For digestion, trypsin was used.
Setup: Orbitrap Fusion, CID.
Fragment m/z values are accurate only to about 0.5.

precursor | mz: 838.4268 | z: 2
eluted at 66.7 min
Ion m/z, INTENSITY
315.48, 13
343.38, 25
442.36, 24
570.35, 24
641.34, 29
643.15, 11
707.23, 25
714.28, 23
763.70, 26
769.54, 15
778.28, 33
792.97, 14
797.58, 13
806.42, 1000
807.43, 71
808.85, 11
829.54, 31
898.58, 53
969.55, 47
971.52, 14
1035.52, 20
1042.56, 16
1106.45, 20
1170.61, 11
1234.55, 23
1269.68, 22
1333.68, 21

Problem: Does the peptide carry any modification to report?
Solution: Yes, it is modified: a TMT 6/10/11-plex tag on the N-terminus, carbamidomethylation on C10 and oxidation on M12.

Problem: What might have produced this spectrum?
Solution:
1) (tmt)-IVQAGAEAPC(cam)AM(ox)GR: 0.99

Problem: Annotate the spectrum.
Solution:
707.23	y6
778.28	y7
1035.52	y10
1106.45	y11
1234.55	y12
1333.68	y13
343.38	b1
442.36	b2
570.35	b3
641.34	b4
769.54	b6
898.58	b7
969.55	b8
1269.68	a11
829.54	prec-H2O^2

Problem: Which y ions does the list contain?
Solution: y6, y7, y10, y11, y12 and y13.

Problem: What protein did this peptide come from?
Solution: Nitroreductase domain-containing protein (PAPYR_6987, A0ABQ8UE01), residues 30 to 43.